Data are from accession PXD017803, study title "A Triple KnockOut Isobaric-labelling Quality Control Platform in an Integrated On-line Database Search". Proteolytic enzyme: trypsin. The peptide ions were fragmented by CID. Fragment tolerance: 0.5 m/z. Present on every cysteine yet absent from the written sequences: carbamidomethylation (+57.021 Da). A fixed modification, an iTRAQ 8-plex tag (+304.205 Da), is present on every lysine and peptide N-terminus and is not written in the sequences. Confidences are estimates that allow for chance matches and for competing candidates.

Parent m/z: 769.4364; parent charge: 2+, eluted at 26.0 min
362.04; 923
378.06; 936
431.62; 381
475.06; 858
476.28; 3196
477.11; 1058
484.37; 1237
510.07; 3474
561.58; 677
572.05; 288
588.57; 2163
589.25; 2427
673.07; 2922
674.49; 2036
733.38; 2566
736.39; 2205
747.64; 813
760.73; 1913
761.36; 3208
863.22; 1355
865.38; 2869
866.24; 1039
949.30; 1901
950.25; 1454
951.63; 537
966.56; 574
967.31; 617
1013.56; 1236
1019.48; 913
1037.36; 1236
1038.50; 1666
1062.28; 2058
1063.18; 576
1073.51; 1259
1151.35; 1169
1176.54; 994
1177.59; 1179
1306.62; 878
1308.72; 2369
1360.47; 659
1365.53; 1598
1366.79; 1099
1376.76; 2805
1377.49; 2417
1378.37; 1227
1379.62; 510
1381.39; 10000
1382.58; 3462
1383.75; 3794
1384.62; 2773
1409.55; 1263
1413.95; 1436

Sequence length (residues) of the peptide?
12 residues in total.

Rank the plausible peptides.
1. GNIFETAIVGGR [0.99]

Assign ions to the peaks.
b1+ (362.04), b2+ (476.28), b2+ isotope (477.11), b3+ (589.25), y7+ (673.07), b4+ (736.39), precursor-NH3++ (761.36), b5+ (865.38), b5+ isotope (866.24), y9+ or b6-NH3+ (949.30), b6+ (966.56), b7-H2O+ (1019.48), b7+ (1037.36), y10+ (1062.28), y10+ isotope (1063.18), y11+ (1176.54), b10+ (1306.62)

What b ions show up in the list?
b1, b2, b3, b4, b5, b6, b7 and b10.

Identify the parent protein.
Elongation factor G, mitochondrial (MEF1, P25039), residues 585 to 596.